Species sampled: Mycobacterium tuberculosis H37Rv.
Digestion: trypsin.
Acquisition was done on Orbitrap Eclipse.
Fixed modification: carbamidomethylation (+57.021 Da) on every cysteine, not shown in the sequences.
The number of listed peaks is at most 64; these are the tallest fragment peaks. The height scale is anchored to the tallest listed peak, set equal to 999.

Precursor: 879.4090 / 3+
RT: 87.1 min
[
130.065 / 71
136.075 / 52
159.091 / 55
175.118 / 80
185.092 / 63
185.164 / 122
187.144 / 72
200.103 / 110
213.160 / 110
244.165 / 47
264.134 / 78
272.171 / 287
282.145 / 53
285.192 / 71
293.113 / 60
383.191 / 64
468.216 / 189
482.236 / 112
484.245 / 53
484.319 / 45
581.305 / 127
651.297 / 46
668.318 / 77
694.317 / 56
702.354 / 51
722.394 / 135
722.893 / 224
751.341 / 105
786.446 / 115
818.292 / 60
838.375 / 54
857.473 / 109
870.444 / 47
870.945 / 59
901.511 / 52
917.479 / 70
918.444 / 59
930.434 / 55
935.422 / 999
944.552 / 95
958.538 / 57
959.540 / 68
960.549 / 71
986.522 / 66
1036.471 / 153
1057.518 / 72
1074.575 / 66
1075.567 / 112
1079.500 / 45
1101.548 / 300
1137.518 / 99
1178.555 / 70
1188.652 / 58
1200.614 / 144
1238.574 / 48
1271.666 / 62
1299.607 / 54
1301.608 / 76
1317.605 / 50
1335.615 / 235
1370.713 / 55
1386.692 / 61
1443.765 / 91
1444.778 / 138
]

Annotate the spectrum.
  136.075 imm. Y
  159.091 imm. W
  175.118 y1
  185.092 internal PS
  185.164 a2
  213.160 b2
  468.216 y9++
  482.236 y4
  484.319 b5
  668.318 y13++
  694.317 y6
  751.341 y7
  838.375 y8
  930.434 b9
  935.422 y9
  1036.471 y10
  1137.518 y11
  1238.574 y12
  1301.608 b12
  1317.605 y13-H2O
  1335.615 y13

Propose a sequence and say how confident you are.
VLASLSDDEWNAPTTTPSGPDSYGR [confident, 99%]

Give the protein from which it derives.
Conserved protein (Rv3099c, O05777), residues 119 to 143.

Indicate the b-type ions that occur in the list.
b2, b5, b9 and b12.